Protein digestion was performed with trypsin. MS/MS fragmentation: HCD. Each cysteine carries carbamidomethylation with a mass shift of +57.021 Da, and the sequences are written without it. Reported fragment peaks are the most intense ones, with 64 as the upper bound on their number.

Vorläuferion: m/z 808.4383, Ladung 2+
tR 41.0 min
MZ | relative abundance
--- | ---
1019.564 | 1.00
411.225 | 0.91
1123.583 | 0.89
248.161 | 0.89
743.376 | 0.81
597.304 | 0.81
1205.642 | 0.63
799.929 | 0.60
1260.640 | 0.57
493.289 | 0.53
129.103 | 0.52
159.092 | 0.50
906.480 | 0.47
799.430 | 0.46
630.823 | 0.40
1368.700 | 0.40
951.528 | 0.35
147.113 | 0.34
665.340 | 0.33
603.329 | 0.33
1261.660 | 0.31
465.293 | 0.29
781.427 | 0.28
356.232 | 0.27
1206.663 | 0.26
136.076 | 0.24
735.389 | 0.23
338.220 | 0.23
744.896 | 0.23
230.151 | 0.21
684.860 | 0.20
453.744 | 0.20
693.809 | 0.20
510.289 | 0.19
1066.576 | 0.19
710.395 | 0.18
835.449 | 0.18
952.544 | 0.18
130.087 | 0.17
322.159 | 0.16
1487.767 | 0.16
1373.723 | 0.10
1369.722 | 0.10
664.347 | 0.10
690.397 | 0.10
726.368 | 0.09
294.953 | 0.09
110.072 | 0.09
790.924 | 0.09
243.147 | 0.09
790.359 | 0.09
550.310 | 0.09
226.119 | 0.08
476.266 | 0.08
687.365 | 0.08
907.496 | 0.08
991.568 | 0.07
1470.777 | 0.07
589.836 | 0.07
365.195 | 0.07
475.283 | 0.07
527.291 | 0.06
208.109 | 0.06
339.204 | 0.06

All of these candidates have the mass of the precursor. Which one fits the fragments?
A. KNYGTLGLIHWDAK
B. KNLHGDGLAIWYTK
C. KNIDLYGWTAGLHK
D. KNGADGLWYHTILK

Pick B, KNLHGDGLAIWYTK. Compare the matched b and y ions: 6 for A, 29 for B, 9 for C and 6 for D.

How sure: 0.99
Explained peaks: [(147.11, "y1+"), (248.16, "y2+"), (411.23, "y3+"), (597.30, "y4+"), (710.40, "y5+"), (781.43, "y6+"), (951.53, "y8+"), (476.27, "y8++"), (1123.58, "y10+"), (1260.64, "y11+"), (630.82, "y11++"), (1373.72, "y12+"), (687.37, "y12++"), (1487.77, "y13+"), (243.15, "b2+"), (356.23, "b3+"), (493.29, "b4+"), (550.31, "b5+"), (665.34, "b6+"), (835.45, "b8+"), (906.48, "b9+"), (453.74, "b9++"), (1019.56, "b10+"), (510.29, "b10++"), (1205.64, "b11+"), (603.33, "b11++"), (1368.70, "b12+"), (684.86, "b12++"), (735.39, "b13++"), (129.10, "y1-H2O+"), (130.09, "y1-NH3+"), (230.15, "y2-H2O+"), (226.12, "b2-NH3+"), (338.22, "b3-H2O+"), (339.20, "b3-NH3+"), (475.28, "b4-H2O+"), (726.37, "b13-H2O++"), (465.29, "a4+"), (991.57, "a10+"), (799.43, "p-H2O++"), (799.93, "p-NH3++"), (365.20, "int NLH"), (110.07, "immonium H"), (136.08, "immonium Y"), (159.09, "immonium W")]